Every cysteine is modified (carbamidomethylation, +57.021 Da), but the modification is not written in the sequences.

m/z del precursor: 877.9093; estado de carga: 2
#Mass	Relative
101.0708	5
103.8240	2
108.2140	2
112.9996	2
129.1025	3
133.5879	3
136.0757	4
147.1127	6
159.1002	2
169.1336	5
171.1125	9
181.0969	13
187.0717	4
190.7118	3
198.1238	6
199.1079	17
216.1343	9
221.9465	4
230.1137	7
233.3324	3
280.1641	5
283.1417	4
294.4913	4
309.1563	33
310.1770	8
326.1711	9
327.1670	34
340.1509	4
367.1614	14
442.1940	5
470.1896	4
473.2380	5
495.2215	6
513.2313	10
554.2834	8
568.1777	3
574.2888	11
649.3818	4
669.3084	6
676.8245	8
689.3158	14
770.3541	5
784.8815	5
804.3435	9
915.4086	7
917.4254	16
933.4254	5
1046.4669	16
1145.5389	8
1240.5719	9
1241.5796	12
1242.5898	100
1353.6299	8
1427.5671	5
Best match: ADPTQPVELDDTYYK (almost certain)
Modifications: none; Monoisotopic mass: 1753.8047 Da; Intensity explained: 78%; Bonds covered: 11 of 14; Neutral mass: 1753.804 Da; Order not shown by the fragments: A1-D2, P3-Q5
Ion assignments:
m/z 1242.59: y10
m/z 327.17: int PTQ
m/z 309.16: int PTQ-H2O
m/z 199.11: int PT
m/z 917.43: y7
m/z 1046.47: y8
m/z 367.16: b4-H2O
m/z 689.32: y5
m/z 181.10: int PT-H2O
m/z 574.29: y4
m/z 513.23: b5
m/z 326.17: int PVE
m/z 171.11: int PT-CO
m/z 804.34: y6
m/z 676.82: y11-H2O 2+
m/z 1145.54: y9
m/z 1353.63: y11-NH3
m/z 554.28: int PVELD
m/z 310.18: y2
m/z 230.11: int TQ
m/z 495.22: b5-H2O
m/z 147.11: y1
m/z 669.31: int PVELDD
m/z 473.24: y3
m/z 101.07: immonium Q
m/z 784.88: y13 2+
m/z 442.19: int DPTQ
m/z 136.08: immonium Y
m/z 187.07: b2
m/z 129.10: y1-H2O

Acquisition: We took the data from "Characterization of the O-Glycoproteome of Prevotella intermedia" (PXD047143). The sample is from Prevotella intermedia ATCC 25611 = DSM 20706. Conditions of this sample: strain: ATCC 25611. Peptides were generated by digestion with trypsin. The spectra were recorded on Orbitrap Fusion Lumos.